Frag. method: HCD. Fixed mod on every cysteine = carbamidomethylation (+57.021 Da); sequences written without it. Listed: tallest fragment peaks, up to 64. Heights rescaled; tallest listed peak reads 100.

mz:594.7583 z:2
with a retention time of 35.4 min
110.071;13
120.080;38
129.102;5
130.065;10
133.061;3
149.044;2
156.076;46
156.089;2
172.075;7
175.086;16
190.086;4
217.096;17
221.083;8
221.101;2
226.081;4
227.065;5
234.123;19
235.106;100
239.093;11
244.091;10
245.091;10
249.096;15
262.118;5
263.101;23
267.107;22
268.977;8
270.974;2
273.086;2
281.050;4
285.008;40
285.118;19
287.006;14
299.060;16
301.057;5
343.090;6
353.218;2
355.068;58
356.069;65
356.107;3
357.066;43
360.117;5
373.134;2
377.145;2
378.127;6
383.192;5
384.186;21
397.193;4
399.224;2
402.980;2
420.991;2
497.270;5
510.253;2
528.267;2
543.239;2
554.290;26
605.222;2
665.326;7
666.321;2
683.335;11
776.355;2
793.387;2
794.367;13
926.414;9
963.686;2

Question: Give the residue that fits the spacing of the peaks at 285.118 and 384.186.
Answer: The distance between the peaks is 99.068, which fits the residue mass of valine (V), 99.068.

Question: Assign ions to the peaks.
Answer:
156.076	y1
285.118	y2
384.186	y3
497.270	y4
554.290	y5
683.335	y6
926.414	y8
263.101	b2
378.127	b3
267.107	y2-H2O
665.326	y6-H2O
793.387	y7-H2O
794.367	y7-NH3
397.193	y7-H2O(2+)
245.091	b2-H2O
360.117	b3-H2O
235.106	a2
244.091	int DQ
373.134	int DQE
399.224	int EGLV
110.071	imm H
120.080	imm F

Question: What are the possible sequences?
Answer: N[+0.9840]FDQEGLVEH (0.99)

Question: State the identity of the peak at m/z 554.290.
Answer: That's y5 at m/z 554.290, in other words the last 5 residues (GLVEH), charge 1+.